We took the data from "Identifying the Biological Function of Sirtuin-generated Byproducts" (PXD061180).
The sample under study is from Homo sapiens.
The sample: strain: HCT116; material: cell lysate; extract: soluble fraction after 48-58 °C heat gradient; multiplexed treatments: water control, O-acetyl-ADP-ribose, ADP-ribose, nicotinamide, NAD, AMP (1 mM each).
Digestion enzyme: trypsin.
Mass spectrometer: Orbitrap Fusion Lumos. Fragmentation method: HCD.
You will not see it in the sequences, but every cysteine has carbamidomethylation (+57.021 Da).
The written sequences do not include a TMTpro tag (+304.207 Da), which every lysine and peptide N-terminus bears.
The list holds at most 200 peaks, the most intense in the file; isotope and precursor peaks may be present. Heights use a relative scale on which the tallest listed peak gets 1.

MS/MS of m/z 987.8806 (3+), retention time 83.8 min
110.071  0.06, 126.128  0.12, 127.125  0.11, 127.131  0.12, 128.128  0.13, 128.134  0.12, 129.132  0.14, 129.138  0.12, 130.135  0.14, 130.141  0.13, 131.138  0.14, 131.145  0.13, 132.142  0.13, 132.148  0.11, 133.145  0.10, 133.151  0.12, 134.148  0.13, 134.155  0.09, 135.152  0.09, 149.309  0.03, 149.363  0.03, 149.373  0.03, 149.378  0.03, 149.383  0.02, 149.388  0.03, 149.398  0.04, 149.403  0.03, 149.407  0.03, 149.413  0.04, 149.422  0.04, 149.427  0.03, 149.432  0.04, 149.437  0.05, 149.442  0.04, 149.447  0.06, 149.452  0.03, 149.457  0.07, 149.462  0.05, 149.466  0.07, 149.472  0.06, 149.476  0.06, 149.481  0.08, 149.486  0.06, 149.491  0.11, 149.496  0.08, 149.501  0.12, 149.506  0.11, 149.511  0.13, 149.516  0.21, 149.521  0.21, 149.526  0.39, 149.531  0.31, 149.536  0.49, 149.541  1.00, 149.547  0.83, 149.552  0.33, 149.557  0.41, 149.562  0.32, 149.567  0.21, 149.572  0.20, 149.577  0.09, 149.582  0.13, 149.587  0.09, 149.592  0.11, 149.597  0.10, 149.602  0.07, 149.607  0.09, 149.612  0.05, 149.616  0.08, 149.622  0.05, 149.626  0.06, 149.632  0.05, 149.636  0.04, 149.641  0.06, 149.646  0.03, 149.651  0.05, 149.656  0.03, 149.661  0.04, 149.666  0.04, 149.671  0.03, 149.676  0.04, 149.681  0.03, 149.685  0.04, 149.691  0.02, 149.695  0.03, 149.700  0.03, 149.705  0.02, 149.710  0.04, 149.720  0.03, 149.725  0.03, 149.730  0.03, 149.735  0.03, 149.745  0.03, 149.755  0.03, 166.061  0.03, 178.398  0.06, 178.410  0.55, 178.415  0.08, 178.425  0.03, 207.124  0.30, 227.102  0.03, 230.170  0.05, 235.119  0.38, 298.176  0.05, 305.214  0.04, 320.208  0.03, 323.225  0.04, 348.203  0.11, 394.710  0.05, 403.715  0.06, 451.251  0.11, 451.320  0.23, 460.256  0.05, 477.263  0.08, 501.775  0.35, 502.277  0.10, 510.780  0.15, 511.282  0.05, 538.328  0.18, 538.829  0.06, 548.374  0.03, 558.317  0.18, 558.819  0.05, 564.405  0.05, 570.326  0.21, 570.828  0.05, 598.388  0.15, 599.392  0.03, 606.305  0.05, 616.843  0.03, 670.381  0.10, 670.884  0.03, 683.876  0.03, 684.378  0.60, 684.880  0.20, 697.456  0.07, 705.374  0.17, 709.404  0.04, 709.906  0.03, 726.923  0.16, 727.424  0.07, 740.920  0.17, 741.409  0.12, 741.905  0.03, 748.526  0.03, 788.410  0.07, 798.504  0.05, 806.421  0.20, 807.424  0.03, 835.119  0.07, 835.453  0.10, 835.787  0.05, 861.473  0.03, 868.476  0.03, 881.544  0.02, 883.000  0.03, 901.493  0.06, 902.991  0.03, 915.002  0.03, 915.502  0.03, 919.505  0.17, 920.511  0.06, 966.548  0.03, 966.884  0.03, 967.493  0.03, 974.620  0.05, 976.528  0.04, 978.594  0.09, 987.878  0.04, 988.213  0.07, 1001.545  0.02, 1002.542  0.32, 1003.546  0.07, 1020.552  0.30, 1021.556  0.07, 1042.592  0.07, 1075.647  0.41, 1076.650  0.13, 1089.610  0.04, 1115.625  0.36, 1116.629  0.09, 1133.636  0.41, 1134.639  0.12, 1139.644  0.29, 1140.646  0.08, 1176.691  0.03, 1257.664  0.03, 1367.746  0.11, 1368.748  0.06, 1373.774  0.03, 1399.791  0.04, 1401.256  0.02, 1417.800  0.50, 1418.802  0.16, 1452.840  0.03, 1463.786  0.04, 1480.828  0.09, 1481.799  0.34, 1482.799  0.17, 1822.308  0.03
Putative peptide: GDEVTITLPHIPGSTPPM[+15.9949]TVFK (near certain)
Modified residues: oxidation on M18 | Theoretical neutral mass: 2960.6178 Da | Share of listed intensity explained: 46% | Source protein: ELL-associated factor 1 (EAF1, Q96JC9) | Residues: 55-76 | Order not shown by the fragments: G1-D2, P9-H10, P12-S14, P17-M18
Assigned peaks:
- 110.071: imm H
- 126.128: reporter ion
- 127.125: reporter ion
- 127.131: reporter ion
- 128.128: reporter ion
- 128.134: reporter ion
- 129.132: reporter ion
- 129.138: reporter ion
- 130.135: reporter ion
- 130.141: reporter ion
- 131.138: reporter ion
- 131.145: reporter ion
- 132.142: reporter ion
- 132.148: reporter ion
- 133.145: reporter ion
- 133.151: reporter ion
- 134.148: reporter ion
- 134.155: reporter ion
- 135.152: reporter ion
- 305.214: intact tag
- 348.203: internal-LPH
- 451.320: y1
- 477.263: b2
- 502.277: internal-PHIPG
- 538.328: y7-CH4SO(2+)
- 538.829: y7-CH4SO(2+) iso1
- 570.326: y7(2+)
- 570.828: y7(2+) iso1
- 598.388: y2
- 599.392: y2 iso1
- 606.305: b3
- 683.876: y10-H2O(2+)
- 684.378: b10(2+)
- 684.880: b10(2+) iso1
- 697.456: y3
- 705.374: b4
- 709.404: y11-CH4SO(2+)
- 709.906: y11-CH4SO(2+) iso1
- 740.920: b11(2+)
- 741.409: y11(2+)
- 741.905: y11(2+) iso1
- 788.410: b5-H2O
- 798.504: y4
- 806.421: b5
- 807.424: b5 iso1
- 861.473: b14(2+)
- 881.544: y5-CH4SO
- 883.000: y14-CH4SO(2+)
- 901.493: b6-H2O
- 902.991: b15-H2O(2+)
- 915.002: y14(2+)
- 915.502: y14(2+) iso1
- 919.505: b6
- 920.511: b6 iso1
- 966.548: precursor-CH4SO(3+)
- 966.884: precursor-CH4SO(3+) iso1
- 978.594: y6-CH4SO
- 987.878: precursor(3+)
- 988.213: precursor(3+) iso1
- 1002.542: b7-H2O
- 1003.546: b7-H2O iso1
- 1020.552: b7
- 1021.556: b7 iso1
- 1042.592: y6
- 1075.647: y7-CH4SO
- 1076.650: y7-CH4SO iso1
- 1115.625: b8-H2O
- 1116.629: b8-H2O iso1
- 1133.636: b8
- 1134.639: b8 iso1
- 1139.644: y7
- 1140.646: y7 iso1
- 1176.691: y8-CH4SO
- 1367.746: b10
- 1368.748: b10 iso1
- 1417.800: y11-CH4SO
- 1418.802: y11-CH4SO iso1
- 1452.840: a11
- 1463.786: y11-H2O
- 1480.828: b11
- 1481.799: y11
- 1482.799: y11 iso1